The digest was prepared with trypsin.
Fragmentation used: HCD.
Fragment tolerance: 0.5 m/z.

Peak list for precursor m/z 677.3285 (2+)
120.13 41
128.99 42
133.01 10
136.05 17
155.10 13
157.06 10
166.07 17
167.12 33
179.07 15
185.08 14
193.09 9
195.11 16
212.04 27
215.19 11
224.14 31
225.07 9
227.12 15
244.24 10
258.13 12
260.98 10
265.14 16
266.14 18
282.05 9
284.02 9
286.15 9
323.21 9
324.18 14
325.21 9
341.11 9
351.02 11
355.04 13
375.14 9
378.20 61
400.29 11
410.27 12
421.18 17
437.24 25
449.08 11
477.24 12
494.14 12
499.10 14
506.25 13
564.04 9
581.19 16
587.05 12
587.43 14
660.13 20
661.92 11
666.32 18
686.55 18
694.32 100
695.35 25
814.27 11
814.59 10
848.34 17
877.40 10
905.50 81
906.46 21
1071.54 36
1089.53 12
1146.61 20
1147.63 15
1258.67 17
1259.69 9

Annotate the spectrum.
  166.07 y(1)+
  265.14 y(2)+
  449.08 y(4)+
  506.25 y(5)+
  258.13 b(2)+
  355.04 b(3)+
  581.19 b(5)+
  694.32 b(6)+
  848.34 b(8)+
  905.50 b(9)+
  1089.53 b(11)+
  1071.54 b(11)-H2O+
  133.01 a(1)+
  666.32 a(6)+
  877.40 a(9)+
  120.13 imm. F
  695.35 b(6)+ M+1
  906.46 b(9)+ M+1

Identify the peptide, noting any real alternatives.
C[Carbamidomethyl]PPPELPGGPSVF
ID confidence: confident

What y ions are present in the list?
y1, y2, y4 and y5.

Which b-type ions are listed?
b2, b3, b5, b6, b8, b9 and b11.

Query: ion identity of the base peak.
The peak at m/z 694.32 comes from b(6)+, that is, the first 6 residues (CPPPEL), charge 1+.